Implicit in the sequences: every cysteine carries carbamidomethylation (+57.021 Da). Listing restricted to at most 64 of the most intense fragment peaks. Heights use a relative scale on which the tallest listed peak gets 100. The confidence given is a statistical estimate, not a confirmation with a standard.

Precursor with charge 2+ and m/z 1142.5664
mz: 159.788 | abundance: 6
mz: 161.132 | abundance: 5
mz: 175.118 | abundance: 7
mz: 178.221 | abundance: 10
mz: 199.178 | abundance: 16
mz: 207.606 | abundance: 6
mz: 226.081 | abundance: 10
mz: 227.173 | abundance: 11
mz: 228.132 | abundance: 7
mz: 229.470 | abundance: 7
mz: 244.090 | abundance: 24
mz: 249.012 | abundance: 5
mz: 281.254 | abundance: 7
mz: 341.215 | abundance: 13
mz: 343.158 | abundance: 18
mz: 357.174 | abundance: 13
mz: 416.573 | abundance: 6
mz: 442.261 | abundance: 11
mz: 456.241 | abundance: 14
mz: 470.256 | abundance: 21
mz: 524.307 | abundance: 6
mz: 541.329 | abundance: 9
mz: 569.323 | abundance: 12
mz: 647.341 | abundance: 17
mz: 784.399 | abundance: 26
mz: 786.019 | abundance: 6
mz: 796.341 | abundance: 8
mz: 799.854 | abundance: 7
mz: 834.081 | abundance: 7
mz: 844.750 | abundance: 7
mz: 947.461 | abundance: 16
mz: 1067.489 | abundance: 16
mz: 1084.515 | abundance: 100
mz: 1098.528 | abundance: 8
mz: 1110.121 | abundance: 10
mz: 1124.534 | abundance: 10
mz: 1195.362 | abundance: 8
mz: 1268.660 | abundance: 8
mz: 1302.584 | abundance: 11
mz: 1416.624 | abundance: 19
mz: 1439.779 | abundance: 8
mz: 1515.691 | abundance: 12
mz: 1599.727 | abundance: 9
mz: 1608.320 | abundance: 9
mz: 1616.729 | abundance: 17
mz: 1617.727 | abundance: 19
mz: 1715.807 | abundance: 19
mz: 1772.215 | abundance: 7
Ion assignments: 175.118 is y1 | 647.341 is y6 | 784.399 is y7 | 947.461 is y8 | 1084.515 is y9 | 1302.584 is y10 | 1416.624 is y11 | 1515.691 is y12 | 1616.729 is y13 | 1715.807 is y14 | 227.173 is b2 | 341.215 is b3 | 470.256 is b4 | 569.323 is b5 | 1067.489 is y9-NH3 | 1599.727 is y13-NH3 | 199.178 is a2 | 442.261 is a4 | 541.329 is a5 | 226.081 is internal-NE-H2O | 228.132 is internal-IN | 244.090 is internal-NE | 343.158 is internal-NEV | 357.174 is internal-INE | 456.241 is internal-INEV | 1617.727 is y13 iso1
Interpretation: IINEVVTVNW(+31.99)HYHTSGLNR, very likely
Explained intensity: 74%
Bonds covered: 13 of 18
From protein: Response regulator receiver protein (Fjoh_2317, A5FHH6)
Neutral mass: 2283.118 Da
Order taken from the database: T14-N18

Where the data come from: Sample species: Flavobacterium johnsoniae UW101. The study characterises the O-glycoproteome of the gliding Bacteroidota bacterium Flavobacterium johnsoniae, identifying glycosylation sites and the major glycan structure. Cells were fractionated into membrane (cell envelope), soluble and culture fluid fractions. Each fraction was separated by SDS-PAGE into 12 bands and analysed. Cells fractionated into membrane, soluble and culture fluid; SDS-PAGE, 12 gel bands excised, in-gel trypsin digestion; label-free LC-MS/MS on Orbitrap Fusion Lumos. Recorded for this sample: strain: UW101; material: soluble fraction; extract: SDS-PAGE gel bands, trypsin digest. Proteins were digested with trypsin. Data acquired on Orbitrap Fusion Lumos.